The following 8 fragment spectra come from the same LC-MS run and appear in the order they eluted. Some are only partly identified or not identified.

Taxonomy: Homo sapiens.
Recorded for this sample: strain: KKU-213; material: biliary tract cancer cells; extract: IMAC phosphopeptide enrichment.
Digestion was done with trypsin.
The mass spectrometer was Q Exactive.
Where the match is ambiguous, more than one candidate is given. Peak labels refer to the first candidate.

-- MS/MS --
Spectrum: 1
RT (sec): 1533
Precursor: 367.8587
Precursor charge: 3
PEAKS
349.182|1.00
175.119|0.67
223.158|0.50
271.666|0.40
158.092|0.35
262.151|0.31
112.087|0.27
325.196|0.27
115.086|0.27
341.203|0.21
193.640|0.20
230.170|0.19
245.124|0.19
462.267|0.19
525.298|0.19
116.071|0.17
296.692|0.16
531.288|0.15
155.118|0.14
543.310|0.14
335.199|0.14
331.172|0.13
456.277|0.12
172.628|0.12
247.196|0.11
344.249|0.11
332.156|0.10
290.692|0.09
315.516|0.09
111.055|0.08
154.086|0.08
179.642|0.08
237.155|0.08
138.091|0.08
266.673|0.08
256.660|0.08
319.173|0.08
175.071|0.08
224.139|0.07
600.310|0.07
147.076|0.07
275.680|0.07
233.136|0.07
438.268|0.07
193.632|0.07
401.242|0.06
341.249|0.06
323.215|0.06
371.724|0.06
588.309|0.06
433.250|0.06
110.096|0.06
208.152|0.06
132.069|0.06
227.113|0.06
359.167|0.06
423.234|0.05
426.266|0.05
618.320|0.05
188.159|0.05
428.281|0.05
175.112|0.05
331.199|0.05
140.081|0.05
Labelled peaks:
y1: 175.119
y2: 262.151
y3: 349.182
y4: 462.267
b1²⁺: 193.640
b2²⁺: 237.155
y1-NH3: 158.092
y2-NH3: 245.124
y3-H2O: 331.172
y3-NH3: 332.156
y5-H3PO4: 531.288
y6-H3PO4: 618.320
b2-NH3: 456.277
b3-H3PO4²⁺: 271.666
b5-H3PO4²⁺: 371.724
precursor-H3PO4³⁺: 335.199
int SS-CO: 147.076
int SS: 175.071
immonium R-NH3: 112.087
intact tag: 230.170
Putative IDs: {"(tmt)-RSS(ph)LSSR": "confident"}
Mass error: +0.0 ppm

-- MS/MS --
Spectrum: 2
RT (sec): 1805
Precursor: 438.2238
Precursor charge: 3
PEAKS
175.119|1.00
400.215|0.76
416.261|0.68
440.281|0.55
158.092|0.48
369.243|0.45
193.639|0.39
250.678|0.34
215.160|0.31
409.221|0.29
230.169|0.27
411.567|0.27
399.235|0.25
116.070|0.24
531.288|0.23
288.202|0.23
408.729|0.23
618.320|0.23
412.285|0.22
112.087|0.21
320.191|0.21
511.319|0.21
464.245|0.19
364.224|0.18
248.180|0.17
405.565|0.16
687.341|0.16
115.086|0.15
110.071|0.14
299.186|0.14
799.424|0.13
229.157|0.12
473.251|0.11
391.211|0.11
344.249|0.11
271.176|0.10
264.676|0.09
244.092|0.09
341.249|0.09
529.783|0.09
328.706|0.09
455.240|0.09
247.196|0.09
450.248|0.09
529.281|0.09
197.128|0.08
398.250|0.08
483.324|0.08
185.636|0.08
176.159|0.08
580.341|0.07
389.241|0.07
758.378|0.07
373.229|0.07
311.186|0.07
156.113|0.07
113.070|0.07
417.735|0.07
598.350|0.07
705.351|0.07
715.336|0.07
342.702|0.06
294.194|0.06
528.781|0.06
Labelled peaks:
y1: 175.119
y2: 288.202
y3: 416.261
y4: 531.288
y5: 618.320
b1²⁺: 193.639
b2²⁺: 229.157
b3²⁺: 264.676
y1-NH3: 158.092
y2-NH3: 271.176
y3-H2O: 398.250
y3-NH3: 399.235
y6-H3PO4: 687.341
y7-H3PO4: 758.378
b2-NH3: 440.281
b3-NH3: 511.319
b4-H3PO4²⁺: 299.186
b5-H3PO4²⁺: 342.702
b6-H3PO4: 799.424
b6-H3PO4²⁺: 400.215
b7-H3PO4²⁺: 464.245
precursor-H3PO4³⁺: 405.565
int DQ: 244.092
immonium R-NH3: 112.087
intact tag: 230.169
Putative IDs: {"(tmt)-RAAS(ph)SDQLR": "confident"}
Mass error: -0.3 ppm

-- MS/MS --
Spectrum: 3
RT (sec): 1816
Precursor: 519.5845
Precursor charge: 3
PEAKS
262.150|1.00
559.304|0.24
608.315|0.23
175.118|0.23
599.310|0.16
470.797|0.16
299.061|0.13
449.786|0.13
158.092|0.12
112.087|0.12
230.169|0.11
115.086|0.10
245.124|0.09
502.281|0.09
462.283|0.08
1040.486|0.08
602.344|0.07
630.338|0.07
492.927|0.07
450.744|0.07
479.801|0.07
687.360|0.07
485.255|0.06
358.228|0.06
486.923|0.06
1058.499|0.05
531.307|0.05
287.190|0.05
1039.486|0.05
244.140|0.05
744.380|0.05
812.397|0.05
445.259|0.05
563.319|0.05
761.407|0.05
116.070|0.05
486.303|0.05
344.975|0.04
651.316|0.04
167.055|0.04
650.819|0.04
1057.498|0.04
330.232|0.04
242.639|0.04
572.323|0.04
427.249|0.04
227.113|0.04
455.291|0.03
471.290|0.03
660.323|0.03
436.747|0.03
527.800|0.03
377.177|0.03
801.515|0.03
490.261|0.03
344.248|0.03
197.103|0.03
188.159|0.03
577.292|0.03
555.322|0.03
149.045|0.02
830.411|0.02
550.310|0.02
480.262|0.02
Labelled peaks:
y1: 175.118
y2: 262.150
y3: 377.177
y4: 490.261
b1: 287.190
b2: 358.228
b3: 445.259
b4: 502.281
b5: 559.304
b6: 630.338
b7: 687.360
b8: 744.380
b9²⁺: 450.744
y1-NH3: 158.092
y2-H2O: 244.140
y2-NH3: 245.124
b3-H2O: 427.249
b10-H3PO4²⁺: 485.255
b12-H3PO4²⁺: 599.310
a2: 330.232
a5: 531.307
a6: 602.344
precursor-H3PO4³⁺: 486.923
immonium R-NH3: 112.087
intact tag: 230.169
Putative IDs: {"(tmt)-GASGGAGGRS(ph)LDSR": "confident"}
Mass error: +0.6 ppm

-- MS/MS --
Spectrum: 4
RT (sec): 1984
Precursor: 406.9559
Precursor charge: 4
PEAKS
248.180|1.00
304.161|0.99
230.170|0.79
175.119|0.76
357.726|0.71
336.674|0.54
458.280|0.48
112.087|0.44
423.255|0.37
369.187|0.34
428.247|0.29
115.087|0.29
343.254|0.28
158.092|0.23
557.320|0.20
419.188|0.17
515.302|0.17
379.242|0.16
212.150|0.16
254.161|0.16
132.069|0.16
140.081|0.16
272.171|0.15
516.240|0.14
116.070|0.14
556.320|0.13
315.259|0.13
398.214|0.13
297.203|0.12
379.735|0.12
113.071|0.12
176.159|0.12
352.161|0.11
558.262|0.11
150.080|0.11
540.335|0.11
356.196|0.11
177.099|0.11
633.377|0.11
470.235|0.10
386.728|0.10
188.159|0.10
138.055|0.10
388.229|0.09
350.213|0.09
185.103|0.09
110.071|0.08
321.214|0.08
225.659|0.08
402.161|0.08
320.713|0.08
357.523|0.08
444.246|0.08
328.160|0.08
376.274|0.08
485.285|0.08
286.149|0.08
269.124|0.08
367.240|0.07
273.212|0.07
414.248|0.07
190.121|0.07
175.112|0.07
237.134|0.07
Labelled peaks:
y1: 175.119
y2: 304.161
y3: 419.188
y5²⁺: 336.674
b1: 343.254
b2: 458.280
b3: 515.302
b5²⁺: 386.728
y1-NH3: 158.092
y2-H2O: 286.149
y3-NH3: 402.161
y4-NH3: 558.262
y5-NH3²⁺: 328.160
b6-H3PO4²⁺: 428.247
a1: 315.259
int PRD: 369.187
immonium R-NH3: 112.087
intact tag: 230.170
Putative IDs: {"(tmt)-IDGTRT(ph)PRDER": "confident"}
Mass error: +0.7 ppm

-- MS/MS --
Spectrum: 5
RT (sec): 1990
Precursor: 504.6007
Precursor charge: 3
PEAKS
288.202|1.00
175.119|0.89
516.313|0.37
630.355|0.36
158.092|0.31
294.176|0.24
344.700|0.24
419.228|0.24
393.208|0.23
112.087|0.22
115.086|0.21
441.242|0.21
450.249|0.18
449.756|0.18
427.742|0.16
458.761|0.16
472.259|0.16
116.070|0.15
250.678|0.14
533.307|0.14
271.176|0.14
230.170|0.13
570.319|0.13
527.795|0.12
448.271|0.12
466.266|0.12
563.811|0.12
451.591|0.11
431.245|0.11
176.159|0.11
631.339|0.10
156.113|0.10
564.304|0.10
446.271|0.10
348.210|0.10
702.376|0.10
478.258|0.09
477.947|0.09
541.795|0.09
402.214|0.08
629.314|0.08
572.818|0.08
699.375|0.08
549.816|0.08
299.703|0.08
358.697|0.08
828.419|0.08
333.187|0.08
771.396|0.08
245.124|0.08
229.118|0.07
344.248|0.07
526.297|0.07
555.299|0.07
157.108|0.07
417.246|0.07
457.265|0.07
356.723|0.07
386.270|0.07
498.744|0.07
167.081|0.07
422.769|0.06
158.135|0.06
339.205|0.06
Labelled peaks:
y1: 175.119
y2: 288.202
y3: 417.246
y4: 516.313
y5: 631.339
y6: 702.376
b1: 386.270
b6²⁺: 498.744
y1-H2O: 157.108
y1-NH3: 158.092
y2-NH3: 271.176
y7-H3PO4: 771.396
b4-H3PO4²⁺: 356.723
b6-H3PO4²⁺: 449.756
b8-H3PO4²⁺: 563.811
immonium R-NH3: 112.087
intact tag: 230.170
Putative IDs: {"(tmt)-RRTS(ph)ADVEIR": "fairly confident", "(tmt)-RRT(ph)SADVEIR": "doubtful"}
The doubt is over which residue is modified.
Mass error: -1.1 ppm

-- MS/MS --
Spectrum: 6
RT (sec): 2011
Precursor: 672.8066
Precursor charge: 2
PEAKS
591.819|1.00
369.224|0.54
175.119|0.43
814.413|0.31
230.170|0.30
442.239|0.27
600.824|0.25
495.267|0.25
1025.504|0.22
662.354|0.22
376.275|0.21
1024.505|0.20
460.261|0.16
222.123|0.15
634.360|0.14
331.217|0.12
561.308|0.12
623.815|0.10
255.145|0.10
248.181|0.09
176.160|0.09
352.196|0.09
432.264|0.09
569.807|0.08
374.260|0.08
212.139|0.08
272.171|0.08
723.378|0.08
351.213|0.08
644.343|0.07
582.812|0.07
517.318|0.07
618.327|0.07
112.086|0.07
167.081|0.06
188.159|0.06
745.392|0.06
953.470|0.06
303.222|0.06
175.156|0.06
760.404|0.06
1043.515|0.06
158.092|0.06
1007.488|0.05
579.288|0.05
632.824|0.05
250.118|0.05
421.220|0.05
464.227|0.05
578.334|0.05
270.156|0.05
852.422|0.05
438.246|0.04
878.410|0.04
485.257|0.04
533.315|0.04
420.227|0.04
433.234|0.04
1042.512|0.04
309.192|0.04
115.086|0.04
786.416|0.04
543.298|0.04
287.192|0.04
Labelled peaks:
y1: 175.119
y2: 272.171
y3: 369.224
b1: 331.217
b2: 460.261
b3: 561.308
b4: 662.354
y1-NH3: 158.092
y2-NH3: 255.145
y3-H2O: 351.213
y3-NH3: 352.196
y4-H3PO4: 438.246
b3-H2O: 543.298
b4-H2O: 644.343
b5-CH4SO: 745.392
b6-H3PO4: 878.410
a1: 303.222
a2: 432.264
a3: 533.315
a4: 634.360
precursor-H3PO4²⁺: 623.815
immonium R-NH3: 112.086
intact tag: 230.170
Putative IDs: {"(tmt)-TETTM(ox)S(ph)PPR": "confident"}
Mass error: -0.7 ppm

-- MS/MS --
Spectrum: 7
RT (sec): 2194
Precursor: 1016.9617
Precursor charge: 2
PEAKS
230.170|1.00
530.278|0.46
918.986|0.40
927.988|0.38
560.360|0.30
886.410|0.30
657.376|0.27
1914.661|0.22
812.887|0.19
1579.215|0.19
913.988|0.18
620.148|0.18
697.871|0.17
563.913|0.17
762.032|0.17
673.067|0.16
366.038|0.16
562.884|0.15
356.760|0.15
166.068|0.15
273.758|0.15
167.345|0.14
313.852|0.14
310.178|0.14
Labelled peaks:
y3: 560.360
b3: 530.278
b7: 886.410
intact tag: 230.170
Putative IDs: {"(tmt)-GNEPGSDRS(ph)PS(ph)PSK(tmt)": "tentative"}

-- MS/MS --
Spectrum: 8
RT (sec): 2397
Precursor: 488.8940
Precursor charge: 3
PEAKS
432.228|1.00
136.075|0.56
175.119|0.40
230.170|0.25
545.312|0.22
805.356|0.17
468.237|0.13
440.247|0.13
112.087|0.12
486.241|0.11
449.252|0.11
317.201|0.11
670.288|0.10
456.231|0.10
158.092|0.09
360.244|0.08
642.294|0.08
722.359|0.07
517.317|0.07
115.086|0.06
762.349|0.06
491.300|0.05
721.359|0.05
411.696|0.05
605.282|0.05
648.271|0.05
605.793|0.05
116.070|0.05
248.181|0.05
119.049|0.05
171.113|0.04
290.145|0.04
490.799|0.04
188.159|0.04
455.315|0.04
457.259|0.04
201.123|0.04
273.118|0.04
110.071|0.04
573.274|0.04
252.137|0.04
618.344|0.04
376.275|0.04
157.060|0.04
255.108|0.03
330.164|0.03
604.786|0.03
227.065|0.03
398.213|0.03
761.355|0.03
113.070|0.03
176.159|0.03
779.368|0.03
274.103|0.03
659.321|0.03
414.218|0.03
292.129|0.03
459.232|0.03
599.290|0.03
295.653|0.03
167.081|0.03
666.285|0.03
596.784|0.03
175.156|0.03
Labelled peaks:
y1: 175.119
y2: 290.145
y4²⁺: 252.137
y5²⁺: 295.653
b1: 317.201
b2: 432.228
b3: 545.312
y1-NH3: 158.092
y2-NH3: 273.118
y4-NH3: 486.241
y5-NH3: 573.274
y6-H3PO4: 659.321
y6-H3PO4²⁺: 330.164
y7-H3PO4²⁺: 411.696
y8-H3PO4²⁺: 468.237
b2-H2O: 414.218
a3: 517.317
precursor-H3PO4³⁺: 456.231
immonium R-NH3: 112.087
immonium Y: 136.075
intact tag: 230.170
Putative IDs: {"(tmt)-SDLYS(ph)SGRDR": "fairly confident"}
Mass error: -0.5 ppm